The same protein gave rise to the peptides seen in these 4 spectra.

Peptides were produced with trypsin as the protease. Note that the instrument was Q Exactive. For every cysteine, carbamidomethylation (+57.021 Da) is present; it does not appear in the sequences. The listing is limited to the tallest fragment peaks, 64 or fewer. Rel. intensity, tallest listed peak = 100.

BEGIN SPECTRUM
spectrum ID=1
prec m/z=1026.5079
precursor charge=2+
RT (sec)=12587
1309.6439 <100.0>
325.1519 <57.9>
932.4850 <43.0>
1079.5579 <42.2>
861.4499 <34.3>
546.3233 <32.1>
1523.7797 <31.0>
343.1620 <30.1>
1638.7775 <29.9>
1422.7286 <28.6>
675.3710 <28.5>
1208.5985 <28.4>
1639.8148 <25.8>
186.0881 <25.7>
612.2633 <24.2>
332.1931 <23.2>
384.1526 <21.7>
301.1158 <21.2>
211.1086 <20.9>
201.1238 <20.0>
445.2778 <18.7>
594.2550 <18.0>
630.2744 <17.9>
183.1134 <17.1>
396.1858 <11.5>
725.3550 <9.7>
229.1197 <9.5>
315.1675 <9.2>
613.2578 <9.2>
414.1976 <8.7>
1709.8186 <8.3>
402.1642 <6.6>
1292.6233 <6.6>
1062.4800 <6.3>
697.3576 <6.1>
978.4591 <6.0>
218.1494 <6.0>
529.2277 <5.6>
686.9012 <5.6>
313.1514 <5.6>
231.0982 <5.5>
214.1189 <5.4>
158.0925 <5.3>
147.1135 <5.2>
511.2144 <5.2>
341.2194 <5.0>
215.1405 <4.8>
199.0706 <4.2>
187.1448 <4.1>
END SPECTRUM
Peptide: EVNADTITEFAWETLNAK
Match confidence: 90%
What each peak is: 147.1135 y1 | 158.0925 int NA-28 | 186.0881 int NA | 187.1448 int TI-28 | 201.1238 a2 | 211.1086 b2-18 | 214.1189 int VN | 215.1405 int TI | 218.1494 y2 | 229.1197 b2 | 231.0982 int TE | 301.1158 int NAD | 315.1675 a3 | 325.1519 b3-18 | 332.1931 y3 | 343.1620 b3 | 396.1858 b4-18 | 402.1642 int NADT | 414.1976 b4 | 445.2778 y4 | 511.2144 b5-18 | 529.2277 b5 | 546.3233 y5 | 612.2633 b6-18 | 630.2744 b6 | 675.3710 y6 | 725.3550 b7-18 | 861.4499 y7 | 932.4850 y8 | 1079.5579 y9 | 1208.5985 y10 | 1292.6233 y11-17 | 1309.6439 y11 | 1422.7286 y12 | 1523.7797 y13

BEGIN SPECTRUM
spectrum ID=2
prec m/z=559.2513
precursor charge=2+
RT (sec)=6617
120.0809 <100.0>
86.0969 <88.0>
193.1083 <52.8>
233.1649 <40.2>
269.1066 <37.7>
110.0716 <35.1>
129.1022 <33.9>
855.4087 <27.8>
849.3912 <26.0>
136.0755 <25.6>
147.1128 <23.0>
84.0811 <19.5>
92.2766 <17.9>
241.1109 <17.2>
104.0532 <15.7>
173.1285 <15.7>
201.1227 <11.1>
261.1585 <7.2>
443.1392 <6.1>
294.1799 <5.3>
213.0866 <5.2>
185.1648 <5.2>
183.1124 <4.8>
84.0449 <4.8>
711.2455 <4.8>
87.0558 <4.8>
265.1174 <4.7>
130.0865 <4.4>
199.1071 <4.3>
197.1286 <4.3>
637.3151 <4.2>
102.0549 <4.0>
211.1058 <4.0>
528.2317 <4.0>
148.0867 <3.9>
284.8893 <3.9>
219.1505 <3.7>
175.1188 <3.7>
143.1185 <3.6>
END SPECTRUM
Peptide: HMPDDDLFK
Match confidence: 99%
What each peak is: 84.0811 Imm-K-17 | 86.0969 Imm-L/I | 104.0532 Imm-M | 110.0716 Imm-H | 120.0809 Imm-F | 129.1022 y1-18 | 130.0865 y1-17 | 147.1128 y1 | 213.0866 int PD | 233.1649 int LF-28 | 241.1109 a2 | 261.1585 int LF | 269.1066 b2 | 294.1799 y2 | 443.1392 int PDDD | 637.3151 y5 | 711.2455 b6 | 849.3912 y7

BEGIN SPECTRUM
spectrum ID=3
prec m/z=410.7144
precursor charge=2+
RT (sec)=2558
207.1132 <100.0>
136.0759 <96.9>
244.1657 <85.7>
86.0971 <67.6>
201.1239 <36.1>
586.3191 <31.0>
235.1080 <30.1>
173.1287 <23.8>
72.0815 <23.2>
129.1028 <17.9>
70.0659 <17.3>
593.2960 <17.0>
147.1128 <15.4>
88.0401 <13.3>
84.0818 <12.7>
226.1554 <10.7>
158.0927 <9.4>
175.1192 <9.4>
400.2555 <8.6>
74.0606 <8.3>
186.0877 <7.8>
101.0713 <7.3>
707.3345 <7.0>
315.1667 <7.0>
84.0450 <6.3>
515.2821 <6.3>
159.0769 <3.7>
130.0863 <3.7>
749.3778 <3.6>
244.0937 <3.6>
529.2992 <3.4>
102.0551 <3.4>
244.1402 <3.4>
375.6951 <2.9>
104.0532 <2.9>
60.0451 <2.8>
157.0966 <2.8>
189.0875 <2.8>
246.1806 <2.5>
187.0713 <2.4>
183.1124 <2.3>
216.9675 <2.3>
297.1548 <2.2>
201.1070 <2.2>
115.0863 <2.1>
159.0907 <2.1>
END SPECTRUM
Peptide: AYADGVPK
Match confidence: 99%
What each peak is: 70.0659 Imm-P | 72.0815 Imm-V | 84.0818 Imm-K-17 | 88.0401 Imm-D | 129.1028 y1-18 | 130.0863 y1-17 | 136.0759 Imm-Y | 147.1128 y1 | 157.0966 int GV | 159.0769 int AD-28 | 187.0713 int AD | 207.1132 a2 | 226.1554 y2-18 | 235.1080 b2 | 244.0937 int ADG | 244.1657 y2 | 400.2555 y4 | 515.2821 y5 | 586.3191 y6 | 749.3778 y7

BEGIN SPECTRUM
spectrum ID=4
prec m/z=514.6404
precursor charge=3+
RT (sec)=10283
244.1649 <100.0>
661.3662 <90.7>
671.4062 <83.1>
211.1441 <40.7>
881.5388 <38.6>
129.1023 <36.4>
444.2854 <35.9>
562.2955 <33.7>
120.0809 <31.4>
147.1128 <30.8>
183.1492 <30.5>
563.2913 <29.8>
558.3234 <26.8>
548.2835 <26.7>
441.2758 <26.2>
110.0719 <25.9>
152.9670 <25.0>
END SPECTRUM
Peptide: LPDHVVPLLNSLPK
Match confidence: 99%
What each peak is: 110.0719 Imm-H | 129.1023 y1-18 | 147.1128 y1 | 183.1492 a2 | 211.1441 b2 | 244.1649 y2 | 441.2758 y8^2 | 444.2854 y4 | 548.2835 int PDHVV | 558.3234 y5 | 562.2955 b5 | 661.3662 b6 | 671.4062 y6 | 881.5388 y8

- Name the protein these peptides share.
  Citrate synthase (CSN1, B8CEG2, Thalassiosira pseudonana).

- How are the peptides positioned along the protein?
  LPDHVVPLLNSLPK (152-165), AYADGVPK (189-196), EVNADTITEFAWETLNAK (328-345), HMPDDDLFK (373-381).

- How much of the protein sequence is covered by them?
  49 out of 473 residues (10%).